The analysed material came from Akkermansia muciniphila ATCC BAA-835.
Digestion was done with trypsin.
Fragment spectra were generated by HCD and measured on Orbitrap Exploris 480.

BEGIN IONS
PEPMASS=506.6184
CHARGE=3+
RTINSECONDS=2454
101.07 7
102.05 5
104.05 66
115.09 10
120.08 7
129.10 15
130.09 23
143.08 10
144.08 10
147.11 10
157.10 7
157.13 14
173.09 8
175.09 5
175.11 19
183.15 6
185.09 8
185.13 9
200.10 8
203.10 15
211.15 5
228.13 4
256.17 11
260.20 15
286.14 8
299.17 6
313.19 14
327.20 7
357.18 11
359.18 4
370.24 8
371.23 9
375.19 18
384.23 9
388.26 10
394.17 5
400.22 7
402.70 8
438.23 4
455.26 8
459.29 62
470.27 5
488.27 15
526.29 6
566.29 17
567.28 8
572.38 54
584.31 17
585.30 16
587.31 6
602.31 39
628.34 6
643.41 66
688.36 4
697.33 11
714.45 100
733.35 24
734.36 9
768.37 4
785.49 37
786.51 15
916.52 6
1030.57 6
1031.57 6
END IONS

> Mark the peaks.
y7 714.45
y6 643.41
imm. M 104.05
y4 459.29
y5 572.38
b6 602.31
y8 785.49
b7 733.35
y1-17 130.09
a2 175.11
b4 375.19
b6-18 584.31
y2 260.20
y1-18 129.10
b2 203.10
b5 488.27
LAQ internal 313.19
AI-28 internal 157.13
AAL internal 256.17
b4-18 357.18
y3 388.26
AA internal 143.08
AA-28 internal 115.09
y1 147.11
y3-17 371.23
AI internal 185.13
ALAQ internal 384.23
TA internal 173.09
b3-18 286.14
y3-18 370.24
b2-18 185.09
AQ internal 200.10
AAAL internal 327.20
imm. Q 101.07
y9 916.52
AIN internal 299.17
y10 1030.57
b5-18 470.27
IN internal 228.13
INM internal 359.18

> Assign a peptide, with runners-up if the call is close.
TTTAINMAAALAQLK, probability 99%

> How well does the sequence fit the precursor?
The mass error is +3.3 ppm, as the calculated m/z is 506.6167.

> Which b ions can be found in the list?
b2, b4, b5, b6 and b7.

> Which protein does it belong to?
Cobyrinic acid ac-diamide synthase (Amuc_0079, B2ULD5), residues 16 to 30.